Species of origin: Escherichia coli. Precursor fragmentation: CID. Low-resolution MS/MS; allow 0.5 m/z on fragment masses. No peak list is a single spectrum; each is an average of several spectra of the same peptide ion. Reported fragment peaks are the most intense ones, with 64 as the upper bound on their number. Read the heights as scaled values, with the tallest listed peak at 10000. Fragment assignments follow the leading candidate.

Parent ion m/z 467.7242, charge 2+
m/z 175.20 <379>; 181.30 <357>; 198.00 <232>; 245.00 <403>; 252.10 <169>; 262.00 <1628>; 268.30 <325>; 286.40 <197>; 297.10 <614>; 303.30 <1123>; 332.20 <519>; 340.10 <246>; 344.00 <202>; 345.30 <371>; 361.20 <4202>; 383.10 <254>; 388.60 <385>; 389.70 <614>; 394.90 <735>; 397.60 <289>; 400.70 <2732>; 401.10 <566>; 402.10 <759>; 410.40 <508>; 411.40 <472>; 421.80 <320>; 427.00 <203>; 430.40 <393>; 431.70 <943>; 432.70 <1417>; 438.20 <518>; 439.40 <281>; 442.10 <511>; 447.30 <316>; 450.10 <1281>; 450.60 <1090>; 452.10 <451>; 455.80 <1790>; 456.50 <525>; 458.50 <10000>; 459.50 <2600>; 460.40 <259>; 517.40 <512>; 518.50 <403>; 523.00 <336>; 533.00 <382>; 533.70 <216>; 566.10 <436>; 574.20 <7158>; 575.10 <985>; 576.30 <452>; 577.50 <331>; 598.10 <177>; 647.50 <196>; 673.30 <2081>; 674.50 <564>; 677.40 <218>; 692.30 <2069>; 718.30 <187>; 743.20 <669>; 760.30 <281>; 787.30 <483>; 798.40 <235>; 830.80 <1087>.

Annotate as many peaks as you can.
175.20 y1+ | 245.00 b2-NH3+ | 262.00 b2+ | 303.30 y2+ | 344.00 b3-NH3+ | 361.20 b3+ | 401.10 b4-NH3+ | 402.10 y3+ | 458.50 precursor-H2O++ | 533.00 b5+ | 574.20 y5+ | 575.10 y5+ iso1 | 673.30 y6+ | 743.20 b7-NH3+ | 760.30 b7+ | 787.30 y7+

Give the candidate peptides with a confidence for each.
M[Oxidation]NVGDVQR (0.99)